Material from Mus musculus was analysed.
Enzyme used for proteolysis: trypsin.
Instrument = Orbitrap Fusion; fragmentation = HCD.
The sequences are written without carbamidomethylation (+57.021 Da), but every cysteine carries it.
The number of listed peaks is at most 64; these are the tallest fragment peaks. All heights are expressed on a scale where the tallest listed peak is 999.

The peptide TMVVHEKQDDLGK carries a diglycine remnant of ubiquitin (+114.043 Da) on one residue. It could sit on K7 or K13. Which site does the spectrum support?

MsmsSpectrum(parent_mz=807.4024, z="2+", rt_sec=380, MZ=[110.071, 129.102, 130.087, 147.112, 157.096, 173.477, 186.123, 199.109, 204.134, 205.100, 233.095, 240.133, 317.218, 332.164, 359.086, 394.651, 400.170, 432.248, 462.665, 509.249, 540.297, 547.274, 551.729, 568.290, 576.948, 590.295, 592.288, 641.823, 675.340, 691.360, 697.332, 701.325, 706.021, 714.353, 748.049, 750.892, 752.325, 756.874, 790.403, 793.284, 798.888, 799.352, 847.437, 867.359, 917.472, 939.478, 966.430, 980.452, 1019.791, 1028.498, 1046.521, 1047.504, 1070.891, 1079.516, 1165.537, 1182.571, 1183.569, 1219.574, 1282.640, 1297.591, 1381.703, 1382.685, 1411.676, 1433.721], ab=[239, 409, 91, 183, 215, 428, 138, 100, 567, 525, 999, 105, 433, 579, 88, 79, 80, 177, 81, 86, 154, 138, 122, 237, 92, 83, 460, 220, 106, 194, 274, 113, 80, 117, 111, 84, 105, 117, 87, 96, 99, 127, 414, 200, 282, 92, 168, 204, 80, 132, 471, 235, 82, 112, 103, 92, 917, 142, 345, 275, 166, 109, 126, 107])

The modification sits at K7, so the peptide is TMVVHEK(gg)QDDLGK. Looking at y(2) at 204.134, y(3) at 317.218 and b(10) at 1297.591, the match is with K7, not with K13.

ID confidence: 99%
Peak identities: {"233.095": "b(2)", "1183.569": "y(9)", "332.164": "b(3)", "204.134": "y(2)", "205.100": "a(2)", "1046.521": "y(8)", "592.288": "y(9)(2+)", "317.218": "y(3)", "129.102": "y(1)-H2O", "1282.640": "y(10)", "917.472": "y(7)", "1297.591": "b(10)", "697.332": "b(6)", "110.071": "Imm-H", "568.290": "b(5)", "641.823": "y(10)(2+)", "691.360": "y(11)(2+)", "147.112": "y(1)", "432.248": "y(4)", "1381.703": "y(11)", "540.297": "a(5)", "547.274": "y(5)", "186.123": "y(2)-H2O", "1028.498": "y(8)-H2O", "756.874": "y(12)(2+)", "675.340": "y(6)", "1165.537": "b(9)-NH3", "798.888": "parent-NH3(2+)", "939.478": "b(7)", "1182.571": "b(9)", "130.087": "y(1)-NH3", "509.249": "internal HEK(gg)"}